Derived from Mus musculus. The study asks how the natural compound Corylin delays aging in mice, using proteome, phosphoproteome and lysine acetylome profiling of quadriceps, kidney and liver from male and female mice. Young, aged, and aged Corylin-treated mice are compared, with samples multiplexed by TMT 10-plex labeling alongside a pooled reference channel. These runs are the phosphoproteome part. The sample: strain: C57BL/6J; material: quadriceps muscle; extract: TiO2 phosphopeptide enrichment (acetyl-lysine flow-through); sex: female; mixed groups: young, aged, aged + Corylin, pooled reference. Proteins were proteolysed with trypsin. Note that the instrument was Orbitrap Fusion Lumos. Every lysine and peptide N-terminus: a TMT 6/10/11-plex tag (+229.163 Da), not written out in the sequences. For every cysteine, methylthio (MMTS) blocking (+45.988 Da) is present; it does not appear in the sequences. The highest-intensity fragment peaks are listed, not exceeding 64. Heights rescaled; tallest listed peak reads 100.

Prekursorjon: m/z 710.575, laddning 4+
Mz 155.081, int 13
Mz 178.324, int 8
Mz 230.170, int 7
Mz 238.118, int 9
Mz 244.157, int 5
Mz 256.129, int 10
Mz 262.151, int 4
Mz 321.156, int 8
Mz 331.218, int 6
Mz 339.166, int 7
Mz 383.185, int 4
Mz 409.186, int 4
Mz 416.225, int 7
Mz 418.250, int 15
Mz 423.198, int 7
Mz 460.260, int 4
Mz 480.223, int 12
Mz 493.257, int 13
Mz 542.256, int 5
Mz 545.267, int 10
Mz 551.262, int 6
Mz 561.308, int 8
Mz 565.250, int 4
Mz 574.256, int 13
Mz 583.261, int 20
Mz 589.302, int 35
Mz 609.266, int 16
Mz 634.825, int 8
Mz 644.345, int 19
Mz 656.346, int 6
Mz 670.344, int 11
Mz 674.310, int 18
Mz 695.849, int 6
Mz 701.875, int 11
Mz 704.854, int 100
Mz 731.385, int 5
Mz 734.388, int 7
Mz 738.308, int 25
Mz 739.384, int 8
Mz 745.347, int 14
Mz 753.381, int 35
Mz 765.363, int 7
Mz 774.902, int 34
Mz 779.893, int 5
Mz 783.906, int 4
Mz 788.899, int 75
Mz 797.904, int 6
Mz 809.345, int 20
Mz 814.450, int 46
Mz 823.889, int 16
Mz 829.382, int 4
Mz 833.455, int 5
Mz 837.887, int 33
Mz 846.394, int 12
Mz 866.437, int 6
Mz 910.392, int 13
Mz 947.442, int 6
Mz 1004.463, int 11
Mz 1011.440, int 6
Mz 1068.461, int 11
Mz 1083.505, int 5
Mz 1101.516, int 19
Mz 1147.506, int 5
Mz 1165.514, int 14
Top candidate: TSPEPQRENAS[Phospho]PAPGTTAEEAM[Oxidation]SR
Probability: 99%
Formula: C109[13C]4H185N33[15N]O47PS | Backbone bonds with an ion: 15 of 23 | Protein: Large proline-rich protein BAG6 (Bag6, Q9Z1R2) | Position in protein: 985-1008 | Protein's organism: Mus musculus | Observed mass: 2838.271 Da | Residues the ladder does not order: P3-E4, P5-N9, S11-A13, S23-R24
Peaks accounted for: 155.08 internal PG, 230.17 cleaved tag, 238.12 internal PGT-H2O, 256.13 internal PGT, 262.15 y2, 331.22 b1, 409.19 y3, 416.23 y4-CH4SO, 418.25 b2, 480.22 y4, 545.27 y5-CH4SO, 551.26 y11-CH4SO++, 574.26 y11-H2O++, 583.26 y11++, 609.27 y5, 634.83 b9++, 644.35 b4, 670.34 b10++, 674.31 y6-CH4SO, 704.85 b11-H3PO4++, 738.31 y6, 745.35 y7-CH4SO, 753.38 b12-H3PO4++, 788.90 b13-H3PO4++, 809.35 y7, 829.38 b13-NH3++, 837.89 b13++, 846.39 y8-CH4SO, 910.39 y8, 947.44 y9-CH4SO, 1004.46 y10-CH4SO, 1011.44 y9, 1068.46 y10, 1101.52 y11-CH4SO, 1147.51 y11-H2O, 1165.51 y11